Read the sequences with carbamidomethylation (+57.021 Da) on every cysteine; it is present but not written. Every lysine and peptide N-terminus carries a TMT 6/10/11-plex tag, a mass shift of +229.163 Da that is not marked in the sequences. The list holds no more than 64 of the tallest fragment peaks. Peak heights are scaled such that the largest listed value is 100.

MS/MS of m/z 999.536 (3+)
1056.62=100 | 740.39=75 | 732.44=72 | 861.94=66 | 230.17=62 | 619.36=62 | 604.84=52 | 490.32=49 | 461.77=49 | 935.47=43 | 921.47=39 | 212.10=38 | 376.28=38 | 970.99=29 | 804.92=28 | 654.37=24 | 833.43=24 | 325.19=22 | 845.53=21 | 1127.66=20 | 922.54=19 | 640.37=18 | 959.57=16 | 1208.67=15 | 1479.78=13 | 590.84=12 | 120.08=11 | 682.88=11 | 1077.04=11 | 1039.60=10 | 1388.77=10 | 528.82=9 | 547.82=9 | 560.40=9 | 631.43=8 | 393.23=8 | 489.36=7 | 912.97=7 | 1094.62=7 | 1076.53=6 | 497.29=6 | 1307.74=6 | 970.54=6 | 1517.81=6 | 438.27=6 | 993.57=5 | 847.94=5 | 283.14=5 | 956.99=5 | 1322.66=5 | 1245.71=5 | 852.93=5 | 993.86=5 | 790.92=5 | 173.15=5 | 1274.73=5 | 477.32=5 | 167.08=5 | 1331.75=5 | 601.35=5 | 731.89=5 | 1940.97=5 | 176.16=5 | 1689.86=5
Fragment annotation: 376.28 -> y1+ | 490.32 -> y2+ | 619.36 -> y3+ | 732.44 -> y4+ | 845.53 -> y5+ | 959.57 -> y6+ | 1056.62 -> y7+ | 528.82 -> y7++ | 1127.66 -> y8+ | 1274.73 -> y9+ | 1331.75 -> y10+ | 1388.77 -> y11+ | 1517.81 -> y12+ | 1689.86 -> y14+ | 393.23 -> b1+ | 922.54 -> b4+ | 461.77 -> b4++ | 993.57 -> b5+ | 497.29 -> b5++ | 1094.62 -> b6+ | 547.82 -> b6++ | 1208.67 -> b7+ | 604.84 -> b7++ | 1307.74 -> b8+ | 654.37 -> b8++ | 682.88 -> b9++ | 1479.78 -> b10+ | 740.39 -> b10++ | 804.92 -> b11++ | 833.43 -> b12++ | 861.94 -> b13++ | 935.47 -> b14++ | 1940.97 -> b15+ | 970.99 -> b15++ | 1076.53 -> b17++ | 601.35 -> y3-H2O+ | 1039.60 -> y7-NH3+ | 731.89 -> b10-NH3++ | 852.93 -> b13-H2O++ | 993.86 -> prec-NH3+++ | 212.10 -> internal PN | 283.14 -> internal APN | 325.19 -> internal PNI | 438.27 -> internal PNIL | 120.08 -> imm. F | 230.17 -> tag ion | 1077.04 -> b17++ isotope
Ranking:
- YGKDATNVGDEGGFAPNILENK, probability 99%
Share of listed intensity explained: 88%; Bond coverage: 19 of 21; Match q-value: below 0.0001; Protein's organism: Mus musculus

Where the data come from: Sampled organism(s): Mus musculus. Sample details: strain: C57BL/6N; sex: male and female mixed in TMT set. The protein sample was treated with trypsin for digestion. Spectra were recorded on Orbitrap Exploris 240 using HCD fragmentation.